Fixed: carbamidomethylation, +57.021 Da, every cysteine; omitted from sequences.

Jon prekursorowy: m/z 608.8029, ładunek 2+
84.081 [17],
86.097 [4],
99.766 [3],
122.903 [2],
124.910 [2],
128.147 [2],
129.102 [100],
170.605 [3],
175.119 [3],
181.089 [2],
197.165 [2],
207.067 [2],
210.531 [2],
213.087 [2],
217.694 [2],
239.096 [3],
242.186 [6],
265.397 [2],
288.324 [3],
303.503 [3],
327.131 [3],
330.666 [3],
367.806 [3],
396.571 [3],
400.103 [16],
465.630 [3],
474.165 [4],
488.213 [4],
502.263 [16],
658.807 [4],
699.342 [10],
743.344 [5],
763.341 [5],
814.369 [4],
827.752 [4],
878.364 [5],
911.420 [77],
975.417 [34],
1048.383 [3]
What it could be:
1) LKPDNM[+15.9949]PTER (confidence 98%)
PTMs: oxidation on M6
Elemental formula: C50H85N15O18S
Calculated mass: 1215.5918 Da
Bonds covered: 5 of 9
Organism: Schistosoma mansoni
Observed mass: 1215.591 Da
Stretches of unproven order: L1-K2, N5-M6, P7-E9
Peaks accounted for:
911.420: y_8-CH4SO
975.417: y_8
84.081: K-NH3 immonium
502.263: y_4
699.342: y_6-CH4SO
242.186: b_2
763.341: y_6
878.364: y_7
488.213: y_8++
814.369: y_7-CH4SO
474.165: internal PDNM[+15.9949]
86.097: L/I immonium
327.131: internal PDN
175.119: y_1

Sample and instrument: The sample comes from Schistosoma mansoni. Recorded for this sample: material: esophageal fragment; time: adult, 45 days after mouse infection. Proteins were subjected to digestion with trypsin.